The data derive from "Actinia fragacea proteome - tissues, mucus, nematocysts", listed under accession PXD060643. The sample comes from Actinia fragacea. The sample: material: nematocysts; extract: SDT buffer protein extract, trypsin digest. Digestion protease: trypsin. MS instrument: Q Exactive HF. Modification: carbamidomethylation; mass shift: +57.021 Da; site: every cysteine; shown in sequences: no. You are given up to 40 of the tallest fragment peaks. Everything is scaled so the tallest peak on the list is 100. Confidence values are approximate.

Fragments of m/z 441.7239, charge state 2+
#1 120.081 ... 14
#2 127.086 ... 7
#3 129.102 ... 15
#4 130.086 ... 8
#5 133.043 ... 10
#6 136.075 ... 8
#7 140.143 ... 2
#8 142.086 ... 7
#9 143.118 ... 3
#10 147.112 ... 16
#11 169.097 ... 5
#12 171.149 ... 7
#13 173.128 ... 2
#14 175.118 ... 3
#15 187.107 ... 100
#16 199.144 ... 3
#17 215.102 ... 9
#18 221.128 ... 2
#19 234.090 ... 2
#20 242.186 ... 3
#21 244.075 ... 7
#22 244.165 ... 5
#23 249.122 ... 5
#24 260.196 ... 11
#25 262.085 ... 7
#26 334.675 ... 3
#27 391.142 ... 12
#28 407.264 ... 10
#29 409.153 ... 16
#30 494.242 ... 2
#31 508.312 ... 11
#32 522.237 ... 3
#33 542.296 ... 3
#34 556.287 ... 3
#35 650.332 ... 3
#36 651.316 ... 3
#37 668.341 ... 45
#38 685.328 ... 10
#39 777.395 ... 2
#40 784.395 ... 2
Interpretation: DVCTFLK
P(correct): 99%
Alternatives: none close
Modified residues: only the fixed ones
Explained intensity: 81%
Backbone bonds with an ion: 5 of 6
From protein: Cytochrome c1, heme protein, mitochondrial (LOC116293115, A0A6P8HN16)
Measured neutral mass: 881.433 Da
Order taken from the database: D1-V2
Fragment ions:
imm. F	120.081
y1-H2O	129.102
y1-NH3	130.086
imm. C(cam)	133.043
y1	147.112
a2	187.107
b2	215.102
internal-TF-CO	221.128
internal-CT-CO	234.090
y2-H2O	242.186
internal-CT-H2O	244.075
internal-TF	249.122
y2	260.196
internal-CT	262.085
y5^2+	334.675
internal-CTF-H2O	391.142
y3	407.264
internal-CTF	409.153
y4	508.312
internal-CTFL	522.237
y5-H2O	650.332
y5-NH3	651.316
y5	668.341